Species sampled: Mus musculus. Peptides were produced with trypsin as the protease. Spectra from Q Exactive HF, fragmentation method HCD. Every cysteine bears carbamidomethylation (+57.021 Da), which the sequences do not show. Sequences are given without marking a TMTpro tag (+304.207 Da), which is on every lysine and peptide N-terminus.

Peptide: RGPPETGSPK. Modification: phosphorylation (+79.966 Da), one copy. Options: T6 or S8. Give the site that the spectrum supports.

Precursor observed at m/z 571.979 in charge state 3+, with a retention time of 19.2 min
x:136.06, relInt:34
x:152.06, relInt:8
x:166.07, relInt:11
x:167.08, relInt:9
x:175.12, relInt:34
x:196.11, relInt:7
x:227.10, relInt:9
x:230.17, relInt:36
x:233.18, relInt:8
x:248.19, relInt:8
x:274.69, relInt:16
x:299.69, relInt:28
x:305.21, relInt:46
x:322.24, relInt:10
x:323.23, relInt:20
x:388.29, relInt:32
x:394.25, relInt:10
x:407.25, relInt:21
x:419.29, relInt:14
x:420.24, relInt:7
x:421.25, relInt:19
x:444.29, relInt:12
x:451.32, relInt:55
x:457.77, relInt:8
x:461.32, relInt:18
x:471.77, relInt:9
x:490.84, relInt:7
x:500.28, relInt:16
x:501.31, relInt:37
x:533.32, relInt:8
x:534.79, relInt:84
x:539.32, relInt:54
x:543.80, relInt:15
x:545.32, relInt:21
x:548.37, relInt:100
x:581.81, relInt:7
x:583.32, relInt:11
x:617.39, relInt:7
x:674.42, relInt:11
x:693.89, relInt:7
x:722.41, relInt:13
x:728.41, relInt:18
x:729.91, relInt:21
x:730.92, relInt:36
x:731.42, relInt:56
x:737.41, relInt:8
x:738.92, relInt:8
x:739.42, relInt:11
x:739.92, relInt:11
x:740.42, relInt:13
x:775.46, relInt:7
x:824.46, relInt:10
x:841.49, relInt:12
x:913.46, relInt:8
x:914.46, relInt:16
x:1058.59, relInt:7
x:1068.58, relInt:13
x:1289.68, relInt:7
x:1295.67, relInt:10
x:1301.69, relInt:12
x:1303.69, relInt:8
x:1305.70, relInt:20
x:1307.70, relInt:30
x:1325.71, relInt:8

ion(s): b6^2+ at 471.77 and b7^2+ at 500.28 | fits: S8 | does not fit: T6. Site: S8. Peptide: RGPPETGS[+79.9663]PK.

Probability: 0.99
Assigned peaks:
451.32: y1 +K
548.37: y2 +P
274.69: y2^2+
461.32: b1 +R
841.49: b5
421.25: b5^2+
471.77: b6^2+ +T
500.28: b7^2+ +G
617.39: y3-H3PO4
674.42: y4-H3PO4
775.46: y5-H3PO4
501.31: b2-NH3
299.69: b3-NH3^2+
824.46: b5-NH3
1068.58: b8-H3PO4
534.79: b8-H3PO4^2+
583.32: b9-H3PO4^2+
539.32: p-H3PO4^3+
227.10: int PE
305.21: tag ion